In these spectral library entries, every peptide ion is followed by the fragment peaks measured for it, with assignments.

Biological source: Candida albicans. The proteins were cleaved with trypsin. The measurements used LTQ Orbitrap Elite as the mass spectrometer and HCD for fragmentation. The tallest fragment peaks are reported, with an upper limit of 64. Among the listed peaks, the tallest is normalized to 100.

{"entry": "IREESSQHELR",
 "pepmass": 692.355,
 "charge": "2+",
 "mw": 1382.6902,
 "peaks": [[110.072, 57, "Imm-H"], [112.088, 15, "Imm-R-NH3"], [113.072, 17], [129.102, 31], [130.087, 15], [138.907, 20], [155.082, 14], [158.092, 18, "y1-NH3+"], [173.093, 21], [175.120, 83, "y1+"], [196.865, 31], [198.863, 30], [206.895, 20], [226.119, 22], [230.150, 17], [248.162, 97], [253.166, 37, "b2-NH3+"], [254.825, 56], [256.822, 58], [258.818, 21], [288.205, 96, "y2+"], [313.153, 63], [331.161, 50], [337.188, 20], [355.198, 20], [361.244, 36], [399.228, 15, "b3+"], [408.226, 40], [414.199, 14], [416.250, 23], [426.238, 50], [444.247, 17], [448.279, 48], [460.251, 70], [484.235, 18, "b8++"], [509.271, 14], [517.276, 100], [519.319, 23], [527.281, 17], [528.287, 17, "b4+"], [548.754, 49, "b9++"], [576.223, 15], [586.193, 61], [597.179, 35], [627.799, 15], [635.217, 49], [636.317, 15], [662.338, 14], [673.395, 52], [675.334, 19], [675.826, 17], [683.350, 26, "parent-H2O++"], [683.846, 73, "parent-NH3++"], [694.335, 34], [830.397, 21, "b7+"], [856.432, 22, "y7+"], [968.432, 15, "y8-NH3+"], [985.466, 20, "y8+"], [1069.510, 16], [1096.511, 60, "b9+"], [1097.490, 32, "y9-NH3+"], [1114.515, 56, "y9+"], [1115.534, 26], [1227.607, 17]]}
Certainty: confident

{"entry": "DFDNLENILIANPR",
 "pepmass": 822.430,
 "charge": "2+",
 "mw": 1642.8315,
 "peaks": [[101.072, 25], [102.056, 9, "Imm-E"], [103.055, 8], [104.054, 7], [110.072, 32], [120.082, 100, "Imm-F"], [129.067, 10], [129.103, 21], [130.087, 11], [136.077, 81], [147.114, 21], [148.076, 8], [159.093, 11], [175.120, 22, "y1+"], [181.098, 9], [183.114, 14], [183.150, 10], [197.130, 8], [200.141, 11], [201.125, 22], [202.084, 7], [209.141, 9], [211.145, 9], [215.140, 7], [228.136, 12], [229.120, 8], [230.078, 8], [233.130, 7], [233.166, 10], [235.109, 31, "a2+"], [243.135, 12], [255.149, 12, "y2-NH3+"], [257.126, 14], [263.105, 15, "b2+"], [268.167, 9], [272.174, 21, "y2+"], [289.088, 13], [299.174, 7, "int IAN"], [311.140, 12], [345.227, 8], [356.192, 11], [360.124, 9, "b3-H2O+"], [378.134, 7, "b3+"], [386.216, 9, "y3+"], [436.258, 9], [457.255, 24, "y4+"], [492.176, 7, "b4+"], [557.308, 12], [570.343, 20, "y5+"], [571.339, 9], [605.262, 8, "b5+"], [656.402, 11], [683.423, 32, "y6+"], [824.487, 54], [824.937, 9], [887.483, 14], [888.474, 7], [910.552, 21, "y8+"], [914.450, 8], [932.465, 10], [1039.597, 24, "y9+"], [1097.619, 32], [1099.597, 8], [1140.564, 10]]}
Certainty: confident

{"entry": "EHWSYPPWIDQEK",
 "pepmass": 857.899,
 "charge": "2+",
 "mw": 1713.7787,
 "peaks": [[110.072, 43, "Imm-H"], [120.082, 60], [129.103, 33, "y1-H2O+"], [130.087, 17, "y1-NH3+"], [136.076, 14, "Imm-Y"], [147.114, 26, "y1+"], [159.093, 18, "Imm-W"], [171.114, 9], [173.130, 9], [175.120, 17], [181.098, 11], [183.151, 9], [186.125, 8], [199.109, 23], [204.136, 32], [211.146, 7], [213.089, 13], [216.099, 7], [221.105, 19], [239.116, 8, "a2+"], [249.100, 45, "b2-H2O+"], [267.110, 79, "b2+"], [275.173, 28], [277.120, 19], [294.183, 17], [312.194, 20], [348.158, 13, "int SYP"], [388.258, 10], [453.191, 29, "b3+"], [459.264, 13], [504.199, 11], [519.245, 13, "y4+"], [522.214, 15, "b4-H2O+"], [540.221, 7, "b4+"], [588.310, 12], [589.310, 14], [600.339, 11], [601.343, 11], [609.307, 14, "int PPWID"], [627.384, 8], [632.328, 8, "y5+"], [659.349, 11], [660.347, 15], [685.279, 8, "b5-H2O+"], [815.429, 13], [816.433, 17], [840.368, 13], [859.512, 100], [915.460, 13, "y7+"], [952.486, 13], [953.484, 34], [1012.515, 71, "y8+"], [1066.543, 11], [1111.551, 7], [1112.570, 10], [1122.577, 11], [1175.581, 9, "y9+"], [1241.573, 8], [1254.664, 8], [1262.611, 9, "y10+"], [1323.650, 8], [1324.654, 18], [1448.705, 9, "y11+"], [1449.690, 7]]}
Certainty: confident

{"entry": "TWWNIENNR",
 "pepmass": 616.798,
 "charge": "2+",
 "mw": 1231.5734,
 "peaks": [[101.072, 19], [102.056, 7, "Imm-E"], [110.072, 12], [120.082, 100], [129.067, 45], [129.103, 25], [130.066, 24], [130.087, 11], [132.082, 37], [136.076, 37], [143.119, 13], [147.114, 19], [157.134, 10], [159.078, 7], [159.092, 65, "Imm-W"], [165.103, 9], [170.061, 11], [171.150, 13], [173.129, 14], [175.120, 42, "y1+"], [183.114, 7], [183.150, 7], [185.129, 9], [187.088, 37], [187.145, 100], [199.145, 7], [200.140, 8], [201.124, 18], [211.145, 7], [214.100, 8], [215.140, 47], [228.136, 11], [233.166, 12], [235.146, 8], [260.141, 90, "a2+"], [260.198, 8], [261.140, 12], [276.135, 6], [284.104, 8], [286.177, 7], [288.136, 48, "b2+"], [301.130, 10], [358.215, 12], [403.207, 16, "y3+"], [508.292, 10], [532.250, 29, "y4+"], [579.329, 20], [638.330, 7], [645.335, 22, "y5+"], [717.433, 7], [742.352, 7, "y6-NH3+"], [749.435, 31], [759.379, 53, "y6+"], [763.410, 7], [824.409, 8], [825.413, 8], [864.461, 15], [878.448, 7], [928.437, 8, "y7-NH3+"], [945.459, 94, "y7+"], [951.494, 30], [959.559, 12], [975.501, 13], [1022.532, 49]]}
Certainty: confident

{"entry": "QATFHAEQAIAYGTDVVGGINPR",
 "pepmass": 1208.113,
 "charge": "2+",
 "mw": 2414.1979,
 "peaks": [[110.072, 45, "Imm-H"], [120.082, 12, "Imm-F"], [133.293, 5], [133.348, 5], [175.120, 6, "y1+"], [200.104, 9, "b2+"], [209.105, 14, "int HA"], [255.146, 11, "y2-NH3+"], [272.173, 24, "y2+"], [283.141, 11, "b3-H2O+"], [285.134, 7, "int FH"], [301.152, 7, "b3+"], [338.148, 5, "int HAE"], [369.189, 8, "y3-NH3+"], [386.223, 11], [430.208, 8, "b4-H2O+"], [537.244, 7], [539.274, 6], [540.260, 24], [556.326, 8, "y5+"], [557.282, 8, "a5+"], [567.268, 8, "b5-H2O+"], [568.256, 33, "b5-NH3+"], [585.282, 20, "b5+"], [613.347, 26, "y6+"], [628.328, 8, "a6+"], [638.308, 7, "b6-H2O+"], [639.291, 22, "b6-NH3+"], [650.330, 7], [656.319, 19, "b6+"], [712.414, 12, "y7+"], [767.348, 9, "b7-H2O+"], [768.338, 20, "b7-NH3+"], [785.362, 22, "b7+"], [811.483, 38, "y8+"], [895.417, 6, "b8-H2O+"], [896.397, 21, "b8-NH3+"], [913.420, 11, "b8+"], [926.516, 7, "y9+"], [966.448, 8, "b9-H2O+"], [967.435, 27, "b9-NH3+"], [984.479, 27], [985.010, 12], [1027.562, 6, "y10+"], [1079.527, 6, "b10-H2O+"], [1080.519, 21, "b10-NH3+"], [1084.580, 42, "y11+"], [1097.543, 13, "b10+"], [1151.559, 12, "b11-NH3+"], [1168.579, 9, "b11+"], [1173.661, 6], [1190.603, 12], [1199.117, 39, "parent-H2O++"], [1199.607, 100, "parent-NH3++"], [1247.645, 38, "y12+"], [1314.620, 6, "b12-NH3+"], [1318.682, 74, "y13+"], [1431.766, 35, "y14+"], [1502.801, 31, "y15+"], [1613.842, 9, "y16-NH3+"], [1630.864, 22, "y16+"], [1759.913, 28, "y17+"], [1830.943, 38, "y18+"], [1968.006, 6, "y19+"]]}
Certainty: confident